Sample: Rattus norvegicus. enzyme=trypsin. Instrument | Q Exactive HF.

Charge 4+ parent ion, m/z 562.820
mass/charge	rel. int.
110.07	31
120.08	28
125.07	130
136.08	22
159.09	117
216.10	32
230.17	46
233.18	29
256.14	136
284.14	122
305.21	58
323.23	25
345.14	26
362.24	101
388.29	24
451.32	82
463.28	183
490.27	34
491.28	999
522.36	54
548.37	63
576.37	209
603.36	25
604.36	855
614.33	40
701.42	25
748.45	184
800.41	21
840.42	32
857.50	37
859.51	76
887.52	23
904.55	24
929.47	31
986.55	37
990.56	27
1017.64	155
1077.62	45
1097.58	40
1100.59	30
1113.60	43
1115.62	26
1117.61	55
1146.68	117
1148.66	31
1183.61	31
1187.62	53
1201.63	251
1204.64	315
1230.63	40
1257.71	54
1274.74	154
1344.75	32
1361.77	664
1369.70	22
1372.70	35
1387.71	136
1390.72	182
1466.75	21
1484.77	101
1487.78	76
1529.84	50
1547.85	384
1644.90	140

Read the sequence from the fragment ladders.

The precursor m/z of 562.820 at charge 4+ translates to a neutral mass of 2247.251 Da.

y series, read from the C-terminus, beginning at water plus a proton (19.018):
y1 451.32: +432.30 = K(+304.21)
y2 522.36: +71.04 = A
y4 748.45: +226.09 = a gap that fits E + P (order open)
y5 904.55: +156.10 = R
y6 1017.64: +113.09 = L/I
y7 1146.68: +129.04 = E
y8 1274.74: +128.06 = Q
y9 1361.77: +87.03 = S
y10 1547.85: +186.08 = W
y11 1644.90: +97.05 = P
Remaining mass between the last y ion and MH+: 603.36 = a gap that fits L/I + W, after taking off the terminal +304.21 (order open)

Beginning at a proton (1.007), read the b ions from the N-terminus:
b1 362.24: +361.23 = G with the terminal +304.21
b2 491.28: +129.04 = E
b3 604.36: +113.08 = L/I
b4 701.42: +97.06 = P

What the steps support is [TMTpro]-GELPWSQELR(226.09 Da)AK[TMTpro]; they leave the rest open. Each L may be isoleucine.

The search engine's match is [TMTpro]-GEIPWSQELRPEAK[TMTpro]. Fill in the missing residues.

226.09: PE, 226.095 by calculation
The whole peptide comes to 2247.251 Da, against 2247.251 measured.

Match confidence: near certain, 99%
Annotated peaks: 159.09: imm W, 216.10: int. SQ, 256.14: int. PW-CO, 284.14: int. PW, 305.21: intact tag, 345.14: int. SQE, 362.24: b1, 451.32: y1, 463.28: a2, 491.28: b2, 522.36: y2, 576.37: a3, 604.36: b3, 701.42: b4, 748.45: y4, 904.55: y5, 1017.64: y6, 1146.68: y7, 1257.71: y8-NH3, 1274.74: y8, 1344.75: y9-NH3, 1361.77: y9, 1529.84: y10-H2O, 1547.85: y10, 1644.90: y11